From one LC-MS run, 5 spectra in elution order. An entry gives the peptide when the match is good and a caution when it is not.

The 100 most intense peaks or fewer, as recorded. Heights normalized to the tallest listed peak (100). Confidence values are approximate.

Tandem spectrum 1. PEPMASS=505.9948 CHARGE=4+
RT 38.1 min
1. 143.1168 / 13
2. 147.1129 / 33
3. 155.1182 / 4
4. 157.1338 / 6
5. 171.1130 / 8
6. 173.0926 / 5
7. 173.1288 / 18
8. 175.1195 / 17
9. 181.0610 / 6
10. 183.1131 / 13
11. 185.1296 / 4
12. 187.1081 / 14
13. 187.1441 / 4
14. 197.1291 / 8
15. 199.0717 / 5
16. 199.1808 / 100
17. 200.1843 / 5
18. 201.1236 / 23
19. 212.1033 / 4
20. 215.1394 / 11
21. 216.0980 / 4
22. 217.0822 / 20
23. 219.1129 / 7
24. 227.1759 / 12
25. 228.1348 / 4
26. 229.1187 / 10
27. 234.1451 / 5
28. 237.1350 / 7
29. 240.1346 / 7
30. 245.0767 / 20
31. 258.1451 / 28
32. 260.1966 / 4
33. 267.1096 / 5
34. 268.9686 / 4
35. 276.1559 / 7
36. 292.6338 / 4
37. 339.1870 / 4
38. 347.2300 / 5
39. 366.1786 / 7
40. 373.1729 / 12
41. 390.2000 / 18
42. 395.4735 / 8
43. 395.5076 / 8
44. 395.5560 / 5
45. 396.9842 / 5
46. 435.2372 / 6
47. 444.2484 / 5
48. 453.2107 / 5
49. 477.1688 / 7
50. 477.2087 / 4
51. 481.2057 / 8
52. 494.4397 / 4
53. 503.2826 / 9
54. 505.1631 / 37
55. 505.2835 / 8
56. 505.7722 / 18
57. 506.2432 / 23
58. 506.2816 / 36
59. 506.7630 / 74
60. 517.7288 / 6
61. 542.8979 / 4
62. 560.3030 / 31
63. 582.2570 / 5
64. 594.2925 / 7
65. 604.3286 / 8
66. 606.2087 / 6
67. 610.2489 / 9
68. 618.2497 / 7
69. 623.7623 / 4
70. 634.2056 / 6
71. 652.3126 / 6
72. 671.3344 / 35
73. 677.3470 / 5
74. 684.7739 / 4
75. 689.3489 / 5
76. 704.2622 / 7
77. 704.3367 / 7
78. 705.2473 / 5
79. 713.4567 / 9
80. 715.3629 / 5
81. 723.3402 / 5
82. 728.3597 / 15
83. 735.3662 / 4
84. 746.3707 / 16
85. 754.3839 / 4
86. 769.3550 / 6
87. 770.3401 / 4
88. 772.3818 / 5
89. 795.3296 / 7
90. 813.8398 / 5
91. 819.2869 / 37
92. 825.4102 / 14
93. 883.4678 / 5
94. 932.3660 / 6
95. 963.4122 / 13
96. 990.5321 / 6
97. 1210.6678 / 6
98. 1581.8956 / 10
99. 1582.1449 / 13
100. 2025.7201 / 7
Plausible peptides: unidentified

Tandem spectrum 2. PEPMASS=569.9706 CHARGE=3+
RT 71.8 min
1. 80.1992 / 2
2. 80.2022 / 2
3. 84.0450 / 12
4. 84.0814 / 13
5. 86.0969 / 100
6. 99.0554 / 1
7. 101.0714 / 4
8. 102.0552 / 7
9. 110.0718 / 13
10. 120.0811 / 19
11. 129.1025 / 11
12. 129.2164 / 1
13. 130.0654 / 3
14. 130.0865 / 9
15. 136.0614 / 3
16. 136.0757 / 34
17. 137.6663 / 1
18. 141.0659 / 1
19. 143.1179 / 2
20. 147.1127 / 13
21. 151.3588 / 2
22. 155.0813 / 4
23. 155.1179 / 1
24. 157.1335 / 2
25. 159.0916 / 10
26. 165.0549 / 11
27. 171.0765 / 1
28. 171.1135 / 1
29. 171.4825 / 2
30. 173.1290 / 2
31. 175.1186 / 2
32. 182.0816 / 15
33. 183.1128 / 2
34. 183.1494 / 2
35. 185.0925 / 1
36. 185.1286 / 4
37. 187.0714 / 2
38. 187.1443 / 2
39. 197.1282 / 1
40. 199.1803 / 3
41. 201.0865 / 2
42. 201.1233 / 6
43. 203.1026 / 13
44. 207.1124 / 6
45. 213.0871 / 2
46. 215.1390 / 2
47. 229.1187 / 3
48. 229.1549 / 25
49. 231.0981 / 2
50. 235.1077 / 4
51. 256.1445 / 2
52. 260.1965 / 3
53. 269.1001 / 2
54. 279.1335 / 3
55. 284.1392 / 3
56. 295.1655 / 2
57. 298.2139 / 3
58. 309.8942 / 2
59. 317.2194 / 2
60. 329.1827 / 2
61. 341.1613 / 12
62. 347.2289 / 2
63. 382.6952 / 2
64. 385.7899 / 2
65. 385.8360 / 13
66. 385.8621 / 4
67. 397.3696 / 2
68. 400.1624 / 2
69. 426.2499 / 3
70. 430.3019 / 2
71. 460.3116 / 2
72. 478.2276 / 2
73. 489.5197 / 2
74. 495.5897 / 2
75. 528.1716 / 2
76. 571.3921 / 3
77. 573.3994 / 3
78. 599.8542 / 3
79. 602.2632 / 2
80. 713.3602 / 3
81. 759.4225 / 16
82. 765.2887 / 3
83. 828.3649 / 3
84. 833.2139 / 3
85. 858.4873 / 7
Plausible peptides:
* TEDFHTIAGYLLSIK (0.80)
* something unlisted (0.20)
Peak annotations: 86.0969 (L/I immonium), 136.0757 (Y immonium), 120.0811 (F immonium), 110.0718 (H immonium), 147.1127 (y1), 84.0814 (K-NH3 immonium), 203.1026 (a2), 84.0450 (E-H2O immonium), 129.1025 (y1-H2O), 130.0865 (y1-NH3), 102.0552 (E immonium), 201.1233 (int. LS), 185.1286 (int. IA), 260.1965 (y2), 573.3994 (y5), 231.0981 (b2), 173.1290 (int. LS-CO), 183.1128 (int. LS-H2O), 157.1335 (int. IA-CO), 347.2289 (y3), 213.0871 (b2-H2O), 400.1624 (int. DFH), 215.1390 (int. TI), 460.3116 (y4), 187.1443 (int. TI-CO), 197.1282 (int. TI-H2O)

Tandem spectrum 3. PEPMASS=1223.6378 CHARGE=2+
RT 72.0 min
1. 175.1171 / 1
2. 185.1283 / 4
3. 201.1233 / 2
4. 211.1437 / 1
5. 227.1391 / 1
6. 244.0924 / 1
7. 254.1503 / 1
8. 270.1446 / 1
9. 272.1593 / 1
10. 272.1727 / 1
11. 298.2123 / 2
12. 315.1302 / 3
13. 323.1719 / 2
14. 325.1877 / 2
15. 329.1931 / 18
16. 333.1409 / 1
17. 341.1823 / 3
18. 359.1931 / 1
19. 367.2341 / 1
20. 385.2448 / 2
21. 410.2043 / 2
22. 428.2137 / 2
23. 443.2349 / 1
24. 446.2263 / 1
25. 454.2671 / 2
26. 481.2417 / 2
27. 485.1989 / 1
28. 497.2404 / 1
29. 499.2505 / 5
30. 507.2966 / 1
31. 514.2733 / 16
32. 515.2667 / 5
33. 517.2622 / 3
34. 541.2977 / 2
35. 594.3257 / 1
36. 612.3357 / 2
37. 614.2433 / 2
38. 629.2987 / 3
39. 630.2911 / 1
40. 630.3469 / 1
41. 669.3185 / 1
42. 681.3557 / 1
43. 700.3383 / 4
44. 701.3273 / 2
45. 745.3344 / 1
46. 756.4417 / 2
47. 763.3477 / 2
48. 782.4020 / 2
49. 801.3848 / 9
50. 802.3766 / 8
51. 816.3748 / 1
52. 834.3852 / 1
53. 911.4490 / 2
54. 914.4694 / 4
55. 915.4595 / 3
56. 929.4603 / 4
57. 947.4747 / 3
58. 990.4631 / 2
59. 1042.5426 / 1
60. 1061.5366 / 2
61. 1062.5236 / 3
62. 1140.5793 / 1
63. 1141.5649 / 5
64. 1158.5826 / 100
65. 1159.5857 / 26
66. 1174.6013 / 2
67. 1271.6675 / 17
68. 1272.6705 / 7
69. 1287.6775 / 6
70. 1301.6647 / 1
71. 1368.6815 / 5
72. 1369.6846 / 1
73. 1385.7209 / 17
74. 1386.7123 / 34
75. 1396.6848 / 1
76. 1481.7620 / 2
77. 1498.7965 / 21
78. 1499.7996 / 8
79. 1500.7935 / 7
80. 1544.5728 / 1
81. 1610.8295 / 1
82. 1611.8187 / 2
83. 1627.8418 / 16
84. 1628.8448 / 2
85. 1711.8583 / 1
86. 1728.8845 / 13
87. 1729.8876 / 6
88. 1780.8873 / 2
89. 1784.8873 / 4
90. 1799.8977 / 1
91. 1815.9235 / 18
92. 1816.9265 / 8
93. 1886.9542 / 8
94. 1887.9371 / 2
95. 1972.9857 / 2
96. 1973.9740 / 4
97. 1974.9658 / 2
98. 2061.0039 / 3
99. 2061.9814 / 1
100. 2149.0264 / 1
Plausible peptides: unknown
Part of the spectrum fits: IALSSSASTEINLPFITADANGPR, charge 2, m/z 1223.14; its peaks: 175.1171 (y1), 185.1283 (b2), 272.1727 (y2), 298.2123 (b3), 329.1931 (y3), 385.2448 (b4), 443.2349 (y4), 514.2733 (y5), 629.2987 (y6), 630.3469 (b7), 700.3383 (y7), 801.3848 (y8), 914.4694 (y9), 1061.5366 (y10), 1158.5826 (y11), 1174.6013 (b12), 1271.6675 (y12), 1287.6775 (b13), 1385.7209 (y13), 1498.7965 (y14), 1627.8418 (y15), 1728.8845 (y16), 1815.9235 (y17), 1886.9542 (y18)

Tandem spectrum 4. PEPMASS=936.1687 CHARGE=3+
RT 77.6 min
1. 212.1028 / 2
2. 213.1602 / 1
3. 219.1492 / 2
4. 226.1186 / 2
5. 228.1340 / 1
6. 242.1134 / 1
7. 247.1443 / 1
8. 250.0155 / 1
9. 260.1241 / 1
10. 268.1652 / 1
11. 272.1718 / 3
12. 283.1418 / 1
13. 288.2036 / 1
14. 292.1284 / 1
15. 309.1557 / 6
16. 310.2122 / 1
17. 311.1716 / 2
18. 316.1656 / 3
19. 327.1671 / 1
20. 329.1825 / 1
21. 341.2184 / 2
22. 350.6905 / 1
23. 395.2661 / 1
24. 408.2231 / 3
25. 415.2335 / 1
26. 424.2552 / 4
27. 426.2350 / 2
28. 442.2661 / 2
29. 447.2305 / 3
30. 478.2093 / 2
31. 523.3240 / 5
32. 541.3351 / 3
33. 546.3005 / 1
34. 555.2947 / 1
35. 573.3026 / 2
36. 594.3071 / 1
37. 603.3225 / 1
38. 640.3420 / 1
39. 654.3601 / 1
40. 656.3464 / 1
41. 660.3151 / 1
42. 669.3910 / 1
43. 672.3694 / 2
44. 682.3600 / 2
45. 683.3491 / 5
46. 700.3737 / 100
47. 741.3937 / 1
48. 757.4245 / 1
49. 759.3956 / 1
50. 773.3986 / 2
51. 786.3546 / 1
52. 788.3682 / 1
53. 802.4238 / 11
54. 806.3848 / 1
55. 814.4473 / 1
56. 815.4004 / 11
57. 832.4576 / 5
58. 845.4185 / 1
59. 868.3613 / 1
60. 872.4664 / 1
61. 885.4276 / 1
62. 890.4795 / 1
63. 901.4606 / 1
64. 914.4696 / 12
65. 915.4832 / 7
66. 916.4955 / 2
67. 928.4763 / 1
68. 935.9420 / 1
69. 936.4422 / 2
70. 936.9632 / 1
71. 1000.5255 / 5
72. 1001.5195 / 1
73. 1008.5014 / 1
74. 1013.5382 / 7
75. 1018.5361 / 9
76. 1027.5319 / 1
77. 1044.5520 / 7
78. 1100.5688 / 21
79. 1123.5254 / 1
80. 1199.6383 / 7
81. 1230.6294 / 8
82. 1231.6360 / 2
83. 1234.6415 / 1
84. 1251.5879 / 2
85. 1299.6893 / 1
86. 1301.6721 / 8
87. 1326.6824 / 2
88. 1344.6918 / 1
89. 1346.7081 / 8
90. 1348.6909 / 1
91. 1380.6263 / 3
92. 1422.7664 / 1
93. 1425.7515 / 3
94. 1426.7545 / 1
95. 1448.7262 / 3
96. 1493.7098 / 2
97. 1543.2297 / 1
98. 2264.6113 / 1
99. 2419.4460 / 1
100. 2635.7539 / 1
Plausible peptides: unknown
Part of the spectrum fits: TSAYFAWEIPLSIGC(+57.02)R, charge 2, m/z 935.96; its peaks: 260.1241 (b3), 802.4238 (y7), 1044.5520 (y9), 1230.6294 (y10), 1301.6721 (y11), 1448.7262 (y12)

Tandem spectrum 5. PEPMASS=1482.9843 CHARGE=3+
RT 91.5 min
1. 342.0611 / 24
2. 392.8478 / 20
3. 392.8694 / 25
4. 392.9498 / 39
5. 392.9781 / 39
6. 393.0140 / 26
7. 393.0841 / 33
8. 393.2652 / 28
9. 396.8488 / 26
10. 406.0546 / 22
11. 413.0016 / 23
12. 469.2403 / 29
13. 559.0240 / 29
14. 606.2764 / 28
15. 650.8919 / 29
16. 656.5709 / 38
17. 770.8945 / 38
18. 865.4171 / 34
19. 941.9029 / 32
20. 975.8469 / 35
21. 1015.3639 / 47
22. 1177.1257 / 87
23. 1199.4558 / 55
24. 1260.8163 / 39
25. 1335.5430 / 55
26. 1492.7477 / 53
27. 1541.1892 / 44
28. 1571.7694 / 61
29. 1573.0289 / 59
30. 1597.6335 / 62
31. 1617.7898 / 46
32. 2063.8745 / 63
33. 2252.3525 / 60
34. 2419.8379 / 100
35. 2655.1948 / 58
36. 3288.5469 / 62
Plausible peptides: unassigned

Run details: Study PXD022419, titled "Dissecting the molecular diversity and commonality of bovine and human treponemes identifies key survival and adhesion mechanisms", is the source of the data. Sample details: organism: Treponema phagedenis; material: cell pellet. The proteins were cleaved with trypsin. The instrument was Q Exactive.